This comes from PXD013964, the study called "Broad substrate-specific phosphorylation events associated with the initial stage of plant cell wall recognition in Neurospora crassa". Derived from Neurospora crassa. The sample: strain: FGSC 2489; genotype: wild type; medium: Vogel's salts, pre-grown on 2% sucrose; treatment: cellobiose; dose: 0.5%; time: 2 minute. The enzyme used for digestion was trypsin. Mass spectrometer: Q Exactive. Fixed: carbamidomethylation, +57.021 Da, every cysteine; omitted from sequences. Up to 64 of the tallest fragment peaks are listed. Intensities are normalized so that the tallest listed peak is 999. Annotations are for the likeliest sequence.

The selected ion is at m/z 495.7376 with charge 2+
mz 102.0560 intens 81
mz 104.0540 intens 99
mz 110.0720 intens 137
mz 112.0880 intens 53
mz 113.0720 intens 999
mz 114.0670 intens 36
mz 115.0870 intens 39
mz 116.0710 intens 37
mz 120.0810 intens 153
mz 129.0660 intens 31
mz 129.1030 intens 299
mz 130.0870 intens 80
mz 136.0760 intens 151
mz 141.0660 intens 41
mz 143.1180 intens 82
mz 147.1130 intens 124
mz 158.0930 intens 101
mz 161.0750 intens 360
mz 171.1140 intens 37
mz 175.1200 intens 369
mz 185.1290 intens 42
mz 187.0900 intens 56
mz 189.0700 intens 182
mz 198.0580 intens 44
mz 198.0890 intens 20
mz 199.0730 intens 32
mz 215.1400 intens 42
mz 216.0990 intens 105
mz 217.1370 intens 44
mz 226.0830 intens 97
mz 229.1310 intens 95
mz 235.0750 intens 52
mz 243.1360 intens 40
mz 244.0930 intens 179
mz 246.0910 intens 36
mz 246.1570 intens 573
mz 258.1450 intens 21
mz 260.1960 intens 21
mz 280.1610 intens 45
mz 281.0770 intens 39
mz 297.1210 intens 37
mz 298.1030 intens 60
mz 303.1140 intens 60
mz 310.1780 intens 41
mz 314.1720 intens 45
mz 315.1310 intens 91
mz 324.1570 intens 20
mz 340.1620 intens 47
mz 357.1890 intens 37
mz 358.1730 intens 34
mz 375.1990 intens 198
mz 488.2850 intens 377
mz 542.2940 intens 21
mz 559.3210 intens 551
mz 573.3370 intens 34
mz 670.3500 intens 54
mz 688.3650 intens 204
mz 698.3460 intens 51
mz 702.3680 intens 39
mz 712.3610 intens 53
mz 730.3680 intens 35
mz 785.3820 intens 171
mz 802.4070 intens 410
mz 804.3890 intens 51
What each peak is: y1 +R (175.1200), y2 +A (246.1570), y3 +E (375.1990), y4 +L (488.2850), y5 +A (559.3210), y5++ (280.1610), y6 +E (688.3650), y7 +N (802.4070), b2 +GM (189.0700), b3 +N (303.1140), y1-NH3 (158.0930), y2-NH3 (229.1310), y3-H2O (357.1890), y3-NH3 (358.1730), y5-NH3 (542.2940), y6-H2O (670.3500), y7-NH3 (785.3820), a2 (161.0750), int AL (185.1290), int LE-CO (215.1400), int NE-CO (216.0990), int NE-H2O (226.0830), int LE (243.1360), int NE (244.0930), int MN (246.0910), int NEA-H2O (297.1210), int EAL (314.1720), int NEA (315.1310), immonium E (102.0560), immonium M (104.0540), immonium R-NH3 (112.0880)
Match: GMNEALEAR
Est. probability: 99%
Competing matches: none
Formula: C39H67N13O15S
Explained intensity: 61%
Backbone bonds with an ion: 7 of 8
Neutral mass: 989.461 Da